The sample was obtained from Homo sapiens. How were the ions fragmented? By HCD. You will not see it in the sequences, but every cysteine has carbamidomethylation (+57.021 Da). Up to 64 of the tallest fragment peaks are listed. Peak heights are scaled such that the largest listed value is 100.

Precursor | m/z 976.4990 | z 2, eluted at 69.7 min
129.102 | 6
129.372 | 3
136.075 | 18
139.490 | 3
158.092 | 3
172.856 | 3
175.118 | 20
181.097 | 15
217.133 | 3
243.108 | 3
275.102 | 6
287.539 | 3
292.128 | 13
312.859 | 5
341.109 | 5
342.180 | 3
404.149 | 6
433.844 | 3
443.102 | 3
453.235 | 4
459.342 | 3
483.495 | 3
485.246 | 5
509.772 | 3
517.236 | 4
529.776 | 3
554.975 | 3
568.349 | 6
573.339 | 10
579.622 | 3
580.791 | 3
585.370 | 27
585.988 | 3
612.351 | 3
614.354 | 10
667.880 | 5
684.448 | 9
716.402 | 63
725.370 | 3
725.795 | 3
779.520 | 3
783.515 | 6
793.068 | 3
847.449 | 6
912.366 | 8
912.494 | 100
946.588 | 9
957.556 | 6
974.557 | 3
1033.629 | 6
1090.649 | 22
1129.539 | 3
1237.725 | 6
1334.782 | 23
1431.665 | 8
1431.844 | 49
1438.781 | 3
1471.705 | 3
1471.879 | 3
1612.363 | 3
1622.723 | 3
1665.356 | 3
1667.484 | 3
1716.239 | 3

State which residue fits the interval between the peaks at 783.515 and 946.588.
Gap: 163.073 | Match: tyrosine (Y) | Residue mass: 163.063

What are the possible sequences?
YQNDPPFGSYVVPITVR - high, 99%

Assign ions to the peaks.
175.118 -> y1, 585.370 -> y5, 684.448 -> y6, 783.515 -> y7, 946.588 -> y8, 667.880 -> y12(2+), 716.402 -> y13(2+), 292.128 -> b2, 158.092 -> y1-17, 568.349 -> y5-17, 275.102 -> b2-17, 342.180 -> internal PPF, 136.075 -> immonium Y

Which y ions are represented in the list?
y1, y5, y6, y7, y8, y12 and y13.

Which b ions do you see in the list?
b2.

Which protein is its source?
Desmocollin-2 (DSC2, Q02487), residues 637 to 653.

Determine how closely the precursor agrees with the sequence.
Expected m/z 976.4993; deviation -0.3 ppm.